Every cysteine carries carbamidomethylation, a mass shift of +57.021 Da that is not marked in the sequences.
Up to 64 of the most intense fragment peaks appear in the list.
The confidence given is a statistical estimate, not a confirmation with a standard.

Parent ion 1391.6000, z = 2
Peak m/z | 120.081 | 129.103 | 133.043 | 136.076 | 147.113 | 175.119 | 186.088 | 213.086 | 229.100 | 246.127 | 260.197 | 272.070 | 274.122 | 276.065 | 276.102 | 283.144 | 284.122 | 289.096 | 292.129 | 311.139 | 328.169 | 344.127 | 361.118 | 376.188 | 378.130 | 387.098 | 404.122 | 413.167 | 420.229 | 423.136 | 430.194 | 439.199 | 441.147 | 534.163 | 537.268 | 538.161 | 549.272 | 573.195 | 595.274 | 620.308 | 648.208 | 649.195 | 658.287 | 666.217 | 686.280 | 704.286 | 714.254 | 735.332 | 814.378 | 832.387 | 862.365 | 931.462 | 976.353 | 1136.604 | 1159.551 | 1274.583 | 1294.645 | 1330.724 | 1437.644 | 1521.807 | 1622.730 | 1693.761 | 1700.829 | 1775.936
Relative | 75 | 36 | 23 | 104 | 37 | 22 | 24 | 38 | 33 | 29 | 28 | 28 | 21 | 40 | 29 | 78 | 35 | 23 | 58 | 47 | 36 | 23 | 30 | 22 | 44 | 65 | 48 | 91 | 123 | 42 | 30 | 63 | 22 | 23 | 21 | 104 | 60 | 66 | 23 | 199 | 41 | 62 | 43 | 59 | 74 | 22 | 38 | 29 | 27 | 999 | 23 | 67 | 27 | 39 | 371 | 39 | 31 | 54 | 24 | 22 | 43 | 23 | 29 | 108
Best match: FYQCDFDIAGQYDPMVPDAECLK (99%)
Elemental formula: C123H176N28O40S3
Monoisotopic mass: 2781.1761 Da
Precursor error: +3.4 ppm
Backbone bonds with an ion: 17 of 22
Precursor neutral mass: 2781.185 Da
Specificity: one end was not made by the enzyme
Assignments:
ion	m/z
y1	147.113
y2	260.197
y3	420.229
y4	549.272
y5	620.308
y6	735.332
y7	832.387
y8	931.462
y10	1159.551
y11	1274.583
y12	1437.644
y14	1622.730
y15	1693.761
b2	311.139
b3	439.199
b5	714.254
b7	976.353
y1-18	129.103
y7-18	814.378
a2	283.144
internal GQ	186.088
internal DP	213.086
internal PM	229.100
internal CL-28	246.127
internal CL	274.122
internal CD	276.065
internal PDA	284.122
internal QC	289.096
internal YQ	292.129
internal PMV	328.169
internal DPM	344.127
internal AEC	361.118
internal FDI	376.188
internal DFD	378.130
internal QCD	404.122
internal PDAE	413.167
internal CDF	423.136
internal CDFD	538.161
internal PDAEC	573.195
internal PDAECL	686.280
imm F	120.081
imm C(cam)	133.043
imm Y	136.076

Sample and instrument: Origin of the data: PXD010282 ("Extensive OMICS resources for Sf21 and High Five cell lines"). Species in the dataset: Spodoptera frugiperda and Trichoplusia ni. Conditions of this sample: strain: Sf21; material: cells; extract: tryptic peptides, high pH reversed-phase prefractionated; method: MaxQuant Andromeda peak list, HCD FTMS. Proteins were proteolysed with trypsin. Multiply charged fragments may be listed at their singly charged m/z, since the data were charge-deconvoluted.